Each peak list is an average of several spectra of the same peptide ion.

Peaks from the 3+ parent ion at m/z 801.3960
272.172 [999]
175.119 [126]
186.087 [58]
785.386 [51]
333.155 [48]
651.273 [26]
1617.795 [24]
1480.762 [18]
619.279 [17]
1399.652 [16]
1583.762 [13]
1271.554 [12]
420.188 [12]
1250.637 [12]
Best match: NAFSQALKNYLTEHPEATDPR (confidence 90%)
PTMs: none
Cleavages seen: 9 of 20
Source protein: D-tagatose-1,6-bisphosphate aldolase subunit GatY (gatY, P0C8J6)
Protein positions: 237-257
Organism: Escherichia coli
Order not shown by the fragments: N1-A2, Q5-A6, L7-L11, T12-E13, P15-D19
Assignments:
175.12  y1
186.09  b2
272.17  y2
333.16  b3
420.19  b4
619.28  b6
785.39  y7
1250.64  b11
1480.76  b13
1617.80  b14

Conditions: Source species: Escherichia coli. Ions fragmented via HCD.